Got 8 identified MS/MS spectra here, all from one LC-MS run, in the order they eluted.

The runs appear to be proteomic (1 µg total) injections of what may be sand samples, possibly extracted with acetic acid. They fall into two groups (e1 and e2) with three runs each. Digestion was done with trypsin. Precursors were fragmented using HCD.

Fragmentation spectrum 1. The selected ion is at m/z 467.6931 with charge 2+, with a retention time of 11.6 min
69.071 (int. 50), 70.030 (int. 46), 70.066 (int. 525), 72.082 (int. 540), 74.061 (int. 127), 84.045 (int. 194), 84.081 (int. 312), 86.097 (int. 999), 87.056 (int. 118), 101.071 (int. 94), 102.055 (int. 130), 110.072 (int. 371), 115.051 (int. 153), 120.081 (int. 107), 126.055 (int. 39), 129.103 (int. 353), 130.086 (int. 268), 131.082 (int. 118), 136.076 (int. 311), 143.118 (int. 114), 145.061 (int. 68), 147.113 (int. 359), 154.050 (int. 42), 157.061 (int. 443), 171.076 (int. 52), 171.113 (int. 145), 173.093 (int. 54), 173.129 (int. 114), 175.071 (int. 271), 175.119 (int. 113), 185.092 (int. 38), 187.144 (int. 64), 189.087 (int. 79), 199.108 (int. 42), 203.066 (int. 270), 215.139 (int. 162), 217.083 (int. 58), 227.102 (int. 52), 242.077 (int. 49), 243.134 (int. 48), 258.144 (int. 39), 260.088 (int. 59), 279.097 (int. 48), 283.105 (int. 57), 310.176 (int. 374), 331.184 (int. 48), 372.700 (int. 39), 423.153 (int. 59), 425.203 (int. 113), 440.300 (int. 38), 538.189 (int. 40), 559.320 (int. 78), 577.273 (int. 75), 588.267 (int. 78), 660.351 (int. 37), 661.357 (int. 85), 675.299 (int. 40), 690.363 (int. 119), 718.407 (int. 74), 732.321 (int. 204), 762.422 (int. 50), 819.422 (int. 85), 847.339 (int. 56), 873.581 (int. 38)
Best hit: SDGSYDYK
Estimated probability: 99%
Elemental formula: C40H55N9O17
Calculated monoisotopic mass: 933.3716 Da
Error: +0.1 ppm
Matched intensity: 34%
Stretches of unproven order: none
Fragment matches:
- immonium K-NH3, 84.081
- y1-H2O, 129.103
- y1-NH3, 130.086
- immonium Y, 136.076
- y1, 147.113
- a2, 175.071
- b2, 203.066
- b3-H2O, 242.077
- b3, 260.088
- y2, 310.176
- internal DGSY, 423.153
- y3, 425.203
- y4, 588.267
- y5, 675.299
- y6, 732.321
- y7, 847.339

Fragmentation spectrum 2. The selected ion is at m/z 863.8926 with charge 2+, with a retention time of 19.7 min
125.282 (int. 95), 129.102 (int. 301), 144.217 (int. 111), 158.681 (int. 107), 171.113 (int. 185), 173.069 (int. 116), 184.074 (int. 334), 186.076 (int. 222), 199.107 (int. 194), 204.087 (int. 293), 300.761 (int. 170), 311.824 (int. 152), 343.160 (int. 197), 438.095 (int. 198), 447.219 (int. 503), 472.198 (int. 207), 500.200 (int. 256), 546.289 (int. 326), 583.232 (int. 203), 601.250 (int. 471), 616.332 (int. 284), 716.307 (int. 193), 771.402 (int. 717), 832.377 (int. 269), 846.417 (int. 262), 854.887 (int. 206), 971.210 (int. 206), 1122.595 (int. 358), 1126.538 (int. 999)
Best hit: TPGSEEPEEPQVGENK
Estimated probability: 90%
Elemental formula: C71H111N19O31
Calculated monoisotopic mass: 1725.7693 Da
Error: +0.8 ppm
Matched intensity: 59%
Stretches of unproven order: T1-P2, G3-S4, P7-E9, P10-Q11, G13-K16
Fragment matches:
- y1-H2O, 129.102
- a2, 171.113
- b2, 199.107
- b4, 343.160
- y4, 447.219
- b5, 472.198
- internal PGSEE, 500.200
- y5, 546.289
- b6-H2O, 583.232
- b6, 601.250
- y7, 771.402
- precursor-H2O(2+), 854.887
- y10, 1126.538

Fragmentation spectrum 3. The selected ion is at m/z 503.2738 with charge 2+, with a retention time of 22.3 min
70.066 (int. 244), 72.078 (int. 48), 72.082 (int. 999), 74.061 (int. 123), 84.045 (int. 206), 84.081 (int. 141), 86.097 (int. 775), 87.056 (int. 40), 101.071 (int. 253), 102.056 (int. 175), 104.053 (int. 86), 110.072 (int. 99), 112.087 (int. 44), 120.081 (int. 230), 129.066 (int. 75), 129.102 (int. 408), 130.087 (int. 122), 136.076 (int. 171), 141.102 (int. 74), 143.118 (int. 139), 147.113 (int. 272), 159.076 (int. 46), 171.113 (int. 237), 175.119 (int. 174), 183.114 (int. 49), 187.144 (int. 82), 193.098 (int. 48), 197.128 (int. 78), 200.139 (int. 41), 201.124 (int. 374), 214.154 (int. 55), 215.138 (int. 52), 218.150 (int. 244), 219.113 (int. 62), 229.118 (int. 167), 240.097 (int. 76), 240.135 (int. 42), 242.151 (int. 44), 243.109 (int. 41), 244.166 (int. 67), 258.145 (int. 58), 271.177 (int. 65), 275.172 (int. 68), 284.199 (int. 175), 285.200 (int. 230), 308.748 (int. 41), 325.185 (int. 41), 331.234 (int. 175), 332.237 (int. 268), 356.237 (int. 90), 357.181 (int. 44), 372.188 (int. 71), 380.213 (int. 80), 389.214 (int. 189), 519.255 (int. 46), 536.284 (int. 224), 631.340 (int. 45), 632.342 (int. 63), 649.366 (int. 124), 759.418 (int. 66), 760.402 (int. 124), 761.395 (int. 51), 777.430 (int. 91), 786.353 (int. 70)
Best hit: VEQIFNQK
Estimated probability: 99%
Elemental formula: C45H72N12O14
Calculated monoisotopic mass: 1004.5291 Da
Error: +3.9 ppm
Matched intensity: 59%
Stretches of unproven order: V1-E2
Fragment matches:
- immonium V, 72.082
- immonium E-H2O, 84.045
- immonium K-NH3, 84.081
- immonium L/I, 86.097
- immonium N, 87.056
- immonium Q, 101.071
- immonium E, 102.056
- immonium F, 120.081
- y1-H2O, 129.102
- y1-NH3, 130.087
- y1, 147.113
- a2, 201.124
- internal QI-CO, 214.154
- b2, 229.118
- internal QI, 242.151
- internal NQ, 243.109
- y2-NH3, 258.145
- y2, 275.172
- y5(2+), 325.185
- b3, 357.181
- y3-NH3, 372.188
- y3, 389.214
- y4-NH3, 519.255
- y4, 536.284
- y5-NH3, 632.342
- y5, 649.366
- y6-NH3, 760.402
- y6, 777.430

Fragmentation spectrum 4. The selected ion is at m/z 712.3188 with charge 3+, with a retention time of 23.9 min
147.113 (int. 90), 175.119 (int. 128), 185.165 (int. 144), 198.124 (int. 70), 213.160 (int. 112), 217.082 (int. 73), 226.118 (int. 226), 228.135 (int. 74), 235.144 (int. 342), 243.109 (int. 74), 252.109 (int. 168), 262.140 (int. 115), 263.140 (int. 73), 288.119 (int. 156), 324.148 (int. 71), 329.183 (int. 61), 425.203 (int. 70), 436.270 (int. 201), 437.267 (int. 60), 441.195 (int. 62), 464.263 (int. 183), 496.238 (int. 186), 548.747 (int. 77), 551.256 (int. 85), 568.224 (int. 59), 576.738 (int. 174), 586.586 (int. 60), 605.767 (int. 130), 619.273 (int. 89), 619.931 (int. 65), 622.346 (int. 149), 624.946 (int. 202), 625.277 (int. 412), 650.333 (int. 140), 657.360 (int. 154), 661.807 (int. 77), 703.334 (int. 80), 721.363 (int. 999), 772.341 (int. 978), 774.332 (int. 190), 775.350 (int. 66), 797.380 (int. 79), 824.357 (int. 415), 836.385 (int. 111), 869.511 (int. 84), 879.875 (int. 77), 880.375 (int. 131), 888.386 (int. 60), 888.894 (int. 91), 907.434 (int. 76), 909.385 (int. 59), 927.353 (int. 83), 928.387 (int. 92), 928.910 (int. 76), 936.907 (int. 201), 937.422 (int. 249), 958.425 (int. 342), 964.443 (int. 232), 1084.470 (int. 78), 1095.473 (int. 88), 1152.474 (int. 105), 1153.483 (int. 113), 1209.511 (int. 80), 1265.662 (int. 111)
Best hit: YVPQGSSNSGGHGADPFTGSGR
Estimated probability: 90%
Elemental formula: C89H131N29O33
Calculated monoisotopic mass: 2133.9464 Da
Error: -5.5 ppm
Matched intensity: 42%
Stretches of unproven order: Y1-V2, G5-G11, P16-T18, G19-G21
Fragment matches:
- y1, 175.119
- a2, 235.144
- internal GGH, 252.109
- b2, 263.140
- y11(2+), 551.256
- b13-H2O(2+), 605.767
- y20(3+), 624.946
- y20(3+) 13C, 625.277
- y7, 721.363
- y18(2+), 824.357
- y8, 836.385
- y19-NH3(2+), 879.875
- b18(2+), 880.375
- y19(2+), 888.386
- y19(2+) 13C, 888.894
- y9, 907.434
- y20-NH3(2+), 928.387
- y20(2+), 936.907
- y10, 964.443
- y11-NH3, 1084.470
- b12-H2O, 1153.483

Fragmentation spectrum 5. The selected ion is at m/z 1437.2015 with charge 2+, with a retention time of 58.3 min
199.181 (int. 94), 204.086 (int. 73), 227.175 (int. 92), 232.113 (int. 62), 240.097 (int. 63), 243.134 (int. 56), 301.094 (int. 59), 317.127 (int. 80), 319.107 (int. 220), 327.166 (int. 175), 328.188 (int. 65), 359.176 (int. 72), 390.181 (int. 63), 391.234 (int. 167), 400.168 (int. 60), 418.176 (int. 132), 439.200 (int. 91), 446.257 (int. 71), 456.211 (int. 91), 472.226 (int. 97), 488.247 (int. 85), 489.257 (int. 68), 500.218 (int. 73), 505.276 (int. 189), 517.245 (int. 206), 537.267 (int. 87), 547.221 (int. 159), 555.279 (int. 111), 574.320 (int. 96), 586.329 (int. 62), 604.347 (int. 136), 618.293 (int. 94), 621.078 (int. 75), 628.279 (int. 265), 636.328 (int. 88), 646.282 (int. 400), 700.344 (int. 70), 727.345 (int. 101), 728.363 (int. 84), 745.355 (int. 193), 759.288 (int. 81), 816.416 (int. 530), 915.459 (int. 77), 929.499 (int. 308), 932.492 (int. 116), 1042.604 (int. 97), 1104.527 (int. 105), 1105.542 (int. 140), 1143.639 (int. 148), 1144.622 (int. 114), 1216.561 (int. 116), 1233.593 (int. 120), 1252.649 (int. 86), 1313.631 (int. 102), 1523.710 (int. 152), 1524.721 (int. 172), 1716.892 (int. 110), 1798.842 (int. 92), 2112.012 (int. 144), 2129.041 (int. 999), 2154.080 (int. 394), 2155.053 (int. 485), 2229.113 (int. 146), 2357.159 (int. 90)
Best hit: TGC(+57.02)VVEVPAEDSGSDQVTLIGNAQDLAK
Estimated probability: 90%
Elemental formula: C119H197N33O47S
Calculated monoisotopic mass: 2872.3760 Da
Error: +4.3 ppm
Matched intensity: 52%
Stretches of unproven order: T1-C3, P8-D11, S12-V17, G21-A23, D25-K28
Fragment matches:
- internal LI-CO, 199.181
- internal LI, 227.175
- b3-H2O, 301.094
- internal GC(+57.02)V, 317.127
- b3, 319.107
- internal VVE, 328.188
- internal C(+57.02)VV, 359.176
- a4, 390.181
- b4-H2O, 400.168
- b4, 418.176
- y4, 446.257
- b5, 517.245
- y5, 574.320
- a6, 618.293
- b6-H2O, 628.279
- b6, 646.282
- b7-H2O, 727.345
- b7, 745.355
- y8, 816.416
- y9, 929.499
- y10, 1042.604
- y22-H2O(2+), 1105.542
- y11, 1143.639
- y17, 1716.892
- y21-NH3, 2112.012
- y21, 2129.041
- y23, 2357.159

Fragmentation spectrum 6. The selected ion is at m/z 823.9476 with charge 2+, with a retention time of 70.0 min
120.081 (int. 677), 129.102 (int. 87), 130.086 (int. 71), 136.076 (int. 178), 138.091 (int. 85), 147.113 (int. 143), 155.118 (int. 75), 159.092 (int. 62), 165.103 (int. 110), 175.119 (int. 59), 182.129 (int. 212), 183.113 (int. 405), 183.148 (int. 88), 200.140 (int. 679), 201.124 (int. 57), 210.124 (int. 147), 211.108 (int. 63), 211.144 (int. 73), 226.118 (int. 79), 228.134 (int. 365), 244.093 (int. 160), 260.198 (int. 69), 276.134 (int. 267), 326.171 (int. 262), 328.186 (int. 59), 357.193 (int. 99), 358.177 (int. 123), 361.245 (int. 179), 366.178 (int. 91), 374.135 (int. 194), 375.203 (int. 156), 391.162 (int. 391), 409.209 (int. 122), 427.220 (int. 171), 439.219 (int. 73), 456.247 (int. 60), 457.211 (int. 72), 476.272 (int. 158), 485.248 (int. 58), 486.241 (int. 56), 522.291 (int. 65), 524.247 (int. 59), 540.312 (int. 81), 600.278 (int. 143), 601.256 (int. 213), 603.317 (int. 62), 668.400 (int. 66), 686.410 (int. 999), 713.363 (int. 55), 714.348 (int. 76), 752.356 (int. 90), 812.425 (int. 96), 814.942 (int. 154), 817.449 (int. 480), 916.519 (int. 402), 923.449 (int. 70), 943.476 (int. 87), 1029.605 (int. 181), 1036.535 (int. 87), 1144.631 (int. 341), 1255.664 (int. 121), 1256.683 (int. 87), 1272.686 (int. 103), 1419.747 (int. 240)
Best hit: QVFQDIVMPLDTLK
Estimated probability: 99%
Elemental formula: C75H123N17O22S
Calculated monoisotopic mass: 1645.8749 Da
Error: +3.5 ppm
Matched intensity: 77%
Stretches of unproven order: Q1-V2, P9-L10
Fragment matches:
- immonium F, 120.081
- y1-H2O, 129.102
- y1-NH3, 130.086
- y1, 147.113
- internal PL-CO, 183.148
- a2, 200.140
- b2-H2O, 210.124
- b2-NH3, 211.108
- internal PL, 211.144
- b2, 228.134
- internal QD, 244.093
- y2, 260.198
- internal FQ, 276.134
- internal PLD, 326.171
- internal DIV, 328.186
- b3-H2O, 357.193
- b3-NH3, 358.177
- y3, 361.245
- b3, 375.203
- internal FQD, 391.162
- internal PLDT, 427.220
- internal QDIV, 456.247
- internal MPLD, 457.211
- y4, 476.272
- b4-H2O, 485.248
- b5-H2O, 600.278
- b5-NH3, 601.256
- y6-H2O, 668.400
- y6, 686.410
- b6-H2O, 713.363
- b6-NH3, 714.348
- b7-H2O, 812.425
- precursor-H2O(2+), 814.942
- y7, 817.449
- y8, 916.519
- b8-H2O, 943.476
- y9, 1029.605
- y10, 1144.631
- y11-NH3, 1255.664
- y11, 1272.686
- y12, 1419.747

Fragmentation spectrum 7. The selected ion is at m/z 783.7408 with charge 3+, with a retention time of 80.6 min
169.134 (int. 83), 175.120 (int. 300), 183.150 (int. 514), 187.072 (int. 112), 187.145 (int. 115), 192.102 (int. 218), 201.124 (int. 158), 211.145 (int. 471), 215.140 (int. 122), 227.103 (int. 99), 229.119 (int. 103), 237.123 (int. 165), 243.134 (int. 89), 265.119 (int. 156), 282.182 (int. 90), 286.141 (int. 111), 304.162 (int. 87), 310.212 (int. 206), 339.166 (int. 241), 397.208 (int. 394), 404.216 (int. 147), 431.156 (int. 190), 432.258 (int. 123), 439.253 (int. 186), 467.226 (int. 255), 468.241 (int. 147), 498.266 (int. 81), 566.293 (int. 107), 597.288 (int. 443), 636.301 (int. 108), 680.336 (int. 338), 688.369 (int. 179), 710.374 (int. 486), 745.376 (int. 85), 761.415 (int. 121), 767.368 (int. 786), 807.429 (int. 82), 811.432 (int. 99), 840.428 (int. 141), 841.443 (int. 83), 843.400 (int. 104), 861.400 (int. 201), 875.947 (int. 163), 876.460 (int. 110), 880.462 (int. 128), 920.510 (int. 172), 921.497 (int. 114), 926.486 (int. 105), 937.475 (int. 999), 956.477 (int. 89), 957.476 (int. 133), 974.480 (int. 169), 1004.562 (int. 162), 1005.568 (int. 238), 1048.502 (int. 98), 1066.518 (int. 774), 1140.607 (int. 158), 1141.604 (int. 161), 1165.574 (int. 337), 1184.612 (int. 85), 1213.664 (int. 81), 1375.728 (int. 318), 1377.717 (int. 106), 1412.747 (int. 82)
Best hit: YTPLADAEIPLVEGLSNVYER
Estimated probability: 99%
Elemental formula: C106H165N25O35
Calculated monoisotopic mass: 2348.1900 Da
Error: +4.5 ppm
Matched intensity: 67%
Stretches of unproven order: Y1-T2, P3-E8, P10-L11
Fragment matches:
- y1, 175.120
- internal PL-CO, 183.150
- internal AD, 187.072
- internal LS, 201.124
- internal PL, 211.145
- internal EI-CO, 215.140
- internal VE, 229.119
- a2, 237.123
- internal EI, 243.134
- b2, 265.119
- internal PLA, 282.182
- internal VEG, 286.141
- y2, 304.162
- internal PLV, 310.212
- internal PLAD, 397.208
- internal PLVE, 439.253
- y3, 467.226
- y4, 566.293
- internal PLADAE, 597.288
- y5, 680.336
- y12(2+), 688.369
- y6, 767.368
- b8-H2O, 843.400
- b8, 861.400
- y7, 880.462
- y8, 937.475
- b9-H2O, 956.477
- b9, 974.480
- y9-H2O, 1048.502
- y9, 1066.518
- y10, 1165.574
- b11, 1184.612
- y12, 1375.728
- b13, 1412.747

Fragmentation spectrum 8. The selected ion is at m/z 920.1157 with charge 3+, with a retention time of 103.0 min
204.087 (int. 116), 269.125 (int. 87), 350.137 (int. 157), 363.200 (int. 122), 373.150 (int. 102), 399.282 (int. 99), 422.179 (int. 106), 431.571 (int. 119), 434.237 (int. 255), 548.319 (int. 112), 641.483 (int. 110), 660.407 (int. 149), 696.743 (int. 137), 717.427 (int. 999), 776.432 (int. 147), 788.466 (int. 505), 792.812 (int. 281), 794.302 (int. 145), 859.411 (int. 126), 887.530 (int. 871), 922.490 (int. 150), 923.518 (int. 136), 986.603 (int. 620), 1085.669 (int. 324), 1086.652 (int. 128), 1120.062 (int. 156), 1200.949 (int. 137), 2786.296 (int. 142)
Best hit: GEYC(+57.02)MFNDDIQGTAAVVVAGLLASTR
Estimated probability: 90%
Elemental formula: C118H188N32O40S2
Calculated monoisotopic mass: 2757.3102 Da
Error: +5.5 ppm
Matched intensity: 61%
Stretches of unproven order: G1-Y3, C4-A15, S24-R26
Fragment matches:
- b3, 350.137
- y3, 363.200
- y4, 434.237
- y6, 660.407
- y7, 717.427
- y8, 788.466
- y9, 887.530
- y10, 986.603
- y11, 1085.669